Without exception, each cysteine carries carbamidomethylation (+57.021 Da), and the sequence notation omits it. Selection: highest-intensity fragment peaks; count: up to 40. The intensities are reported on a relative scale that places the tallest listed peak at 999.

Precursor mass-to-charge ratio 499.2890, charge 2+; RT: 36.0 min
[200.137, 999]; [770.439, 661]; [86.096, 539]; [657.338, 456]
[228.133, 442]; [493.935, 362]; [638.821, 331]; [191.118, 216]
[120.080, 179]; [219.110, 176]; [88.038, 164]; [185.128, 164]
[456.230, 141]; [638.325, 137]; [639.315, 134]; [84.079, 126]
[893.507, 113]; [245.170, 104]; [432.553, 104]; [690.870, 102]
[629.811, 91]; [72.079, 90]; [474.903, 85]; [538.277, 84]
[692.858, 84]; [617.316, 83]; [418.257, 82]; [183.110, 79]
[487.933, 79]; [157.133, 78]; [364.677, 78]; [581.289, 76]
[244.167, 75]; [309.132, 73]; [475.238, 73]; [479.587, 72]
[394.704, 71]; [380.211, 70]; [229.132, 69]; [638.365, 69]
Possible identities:
#1 NINEVLAPK - 0.85
#2 something unlisted - 0.15
Formula: C44H76N12O14
Theoretical neutral mass: 996.5604 Da
Error: +3.1 ppm
Share of listed intensity explained: 39%
From protein: phosphopyruvate hydratase (L484_004312, W9SEQ1)
Residues: 131-139
Neutral mass: 996.563 Da
Peak annotations:
  244.167 y2
  770.439 y7
  228.133 b2
  200.137 a2
  72.079 Imm-V
  86.096 Imm-L/I

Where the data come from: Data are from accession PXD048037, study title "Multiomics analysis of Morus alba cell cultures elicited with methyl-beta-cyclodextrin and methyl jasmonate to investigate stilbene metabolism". The sample material stems from Morus alba. Sample details: material: suspension culture cells; extract: total protein, phenol extraction, tryptic digest. The peptides result from digestion with trypsin. Acquired on 6550 iFunnel Q-TOF LC/MS with CID.